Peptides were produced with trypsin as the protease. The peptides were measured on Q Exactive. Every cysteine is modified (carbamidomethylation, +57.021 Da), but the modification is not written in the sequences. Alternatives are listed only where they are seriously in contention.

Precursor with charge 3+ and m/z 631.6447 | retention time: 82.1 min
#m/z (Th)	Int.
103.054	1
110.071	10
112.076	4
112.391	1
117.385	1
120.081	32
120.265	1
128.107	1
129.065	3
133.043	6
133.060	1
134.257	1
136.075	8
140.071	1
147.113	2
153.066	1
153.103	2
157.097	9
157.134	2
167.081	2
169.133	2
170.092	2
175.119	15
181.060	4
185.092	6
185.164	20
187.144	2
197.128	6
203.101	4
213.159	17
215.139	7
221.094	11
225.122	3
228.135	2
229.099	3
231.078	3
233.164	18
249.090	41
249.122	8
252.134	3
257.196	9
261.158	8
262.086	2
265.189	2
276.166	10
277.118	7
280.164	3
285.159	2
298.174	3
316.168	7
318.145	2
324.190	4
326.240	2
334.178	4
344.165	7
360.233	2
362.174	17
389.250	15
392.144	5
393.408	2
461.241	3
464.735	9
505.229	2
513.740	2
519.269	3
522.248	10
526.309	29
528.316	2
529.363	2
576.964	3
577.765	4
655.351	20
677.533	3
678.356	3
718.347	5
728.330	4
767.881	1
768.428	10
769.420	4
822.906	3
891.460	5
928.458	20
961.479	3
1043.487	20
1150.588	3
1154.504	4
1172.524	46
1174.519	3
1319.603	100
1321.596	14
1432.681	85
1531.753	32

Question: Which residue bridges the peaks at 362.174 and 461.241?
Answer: The difference is 99.067, which corresponds to valine (V), residue mass 99.068.

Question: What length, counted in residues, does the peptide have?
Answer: The peptide has 15 residues.

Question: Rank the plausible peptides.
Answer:
* M(ox)TLVLFEDCLEHLTR: very high

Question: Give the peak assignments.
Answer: 175.119 = y(1), 276.166 = y(2), 389.250 = y(3), 526.309 = y(4), 655.351 = y(5), 768.428 = y(6), 928.458 = y(7), 464.735 = y(7)²⁺, 1043.487 = y(8), 522.248 = y(8)²⁺, 1172.524 = y(9), 1319.603 = y(10), 1432.681 = y(11), 1531.753 = y(12), 249.090 = b(2), 362.174 = b(3), 461.241 = b(4), 513.740 = y(8)-NH3²⁺, 577.765 = y(9)-H2O²⁺, 185.092 = b(2)-CH4SO, 231.078 = b(2)-H2O, 298.174 = b(3)-CH4SO, 344.165 = b(3)-H2O, 221.094 = a(2), 334.178 = a(3), 185.164 = internal LV-CO, 187.144 = internal TL-CO, 197.128 = internal TL-H2O, 213.159 = internal LV, 215.139 = internal TL, 233.164 = internal LF-CO, 249.122 = internal FE-CO, 261.158 = internal LF, 277.118 = internal FE, 326.240 = internal LVL, 392.144 = internal FED, 505.229 = internal LFED, 110.071 = H immonium, 120.081 = F immonium, 133.043 = C(cam) immonium